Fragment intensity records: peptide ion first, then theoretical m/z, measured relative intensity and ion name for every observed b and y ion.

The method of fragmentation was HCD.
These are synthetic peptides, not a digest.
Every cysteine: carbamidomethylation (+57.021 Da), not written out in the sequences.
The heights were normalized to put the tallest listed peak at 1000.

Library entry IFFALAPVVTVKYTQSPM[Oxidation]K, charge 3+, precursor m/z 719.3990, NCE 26
948.5186 1000 y17^2+, 747.4053 492 y13^2+, 874.9844 447 y16^2+, 782.9238 438 y14^2+, 261.1598 423 b2, 839.4658 417 y15^2+,
839.9820 373 b15^2+, 408.2282 121 b3, 1022.0528 97 y18^2+, 479.2653 95 b4, 1493.8032 71 y13, 998.4976 43 y8,
391.2010 40 y3, 1198.6136 37 y10, 870.4026 35 y7, 592.3494 26 b5, 478.2330 22 y4, 649.3447 20 y11^2+,
663.3865 19 b6, 707.3392 19 y6, 1097.5659 18 y9, 1297.6820 18 y11, 599.8105 9 y10^2+, 606.2916 9 y5,
698.8788 7 y12^2+, 1564.8403 6 y14, 1396.7505 6 y12, 147.1128 5 y1, 294.1482 3 y2

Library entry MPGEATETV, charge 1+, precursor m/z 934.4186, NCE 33
415.1646 1000 b4, 486.2017 561 b5, 803.3781 497 y8, 286.1220 431 b3, 229.1005 339 b2, 716.2920 306 b7,
587.2494 216 b6, 219.1339 215 y2, 817.3397 106 b8, 118.0863 54 y1, 348.1765 30 y3

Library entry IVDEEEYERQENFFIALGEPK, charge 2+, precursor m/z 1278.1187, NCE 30
244.1656 1000 y2, 430.2296 276 y4, 614.3508 261 y6, 543.3137 180 y5, 841.3707 166 b13^2+, 1114.5289 94 y18^2+,
914.9048 92 b14^2+, 767.8364 92 b12^2+, 147.1128 73 y1, 727.4349 73 y7, 1420.6227 58 b11, 874.5033 52 y8,
1163.5215 38 b9, 1135.6146 24 y10, 373.2082 24 y3, 1172.0424 22 y19^2+, 1021.5717 21 y9, 1681.7340 21 b13,
920.9650 20 y15^2+, 1392.7158 19 y12, 1534.6656 18 b12, 586.2719 18 b5, 213.1598 16 b2, 457.2293 15 b4,
715.3145 15 b6, 1941.8865 14 b15, 328.1867 14 b3, 710.8150 13 b11^2+